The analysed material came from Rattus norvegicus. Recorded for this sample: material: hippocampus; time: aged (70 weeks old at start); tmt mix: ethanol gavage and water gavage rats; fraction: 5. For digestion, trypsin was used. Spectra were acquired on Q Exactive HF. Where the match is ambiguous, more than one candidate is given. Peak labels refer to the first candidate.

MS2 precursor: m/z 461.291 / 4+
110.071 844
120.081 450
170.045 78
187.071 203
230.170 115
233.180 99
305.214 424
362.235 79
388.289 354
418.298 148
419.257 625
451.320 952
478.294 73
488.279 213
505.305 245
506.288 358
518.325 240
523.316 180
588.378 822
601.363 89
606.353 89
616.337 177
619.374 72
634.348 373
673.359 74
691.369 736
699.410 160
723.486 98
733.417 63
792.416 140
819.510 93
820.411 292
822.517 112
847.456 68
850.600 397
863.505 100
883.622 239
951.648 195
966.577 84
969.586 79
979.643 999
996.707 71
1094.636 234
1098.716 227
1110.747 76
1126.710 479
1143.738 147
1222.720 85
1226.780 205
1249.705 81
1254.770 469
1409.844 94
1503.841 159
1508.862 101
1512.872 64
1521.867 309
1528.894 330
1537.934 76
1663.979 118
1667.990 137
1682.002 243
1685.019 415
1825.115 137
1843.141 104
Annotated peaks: y1 = 451.320; y2 = 588.378; y4 = 863.505; b1 = 418.298; b2 = 850.600; b3 = 979.643; b4 = 1126.710; b5 = 1254.770; y3-NH3 = 699.410; b5-NH3^2 = 619.374; a3 = 951.648; a4 = 1098.716; a5 = 1226.780; Imm-H = 110.071; Imm-F = 120.081; whole tag = 305.214
Top hit: [TMTpro]-LK[TMTpro]EFQHK[TMTpro] - 99%
PTMs: a TMTpro tag on the N-terminus, a TMTpro tag on K2 and a TMTpro tag on K7
Monoisotopic mass: 1841.1345 Da
Explained intensity: 45%
Cleavages seen: 6 of 6
Protein match: Pentatricopeptide repeat-containing protein 2, mitochondrial (Ptcd2, A0A8I5ZPV5)
Location: 48-54
Organism: Rattus norvegicus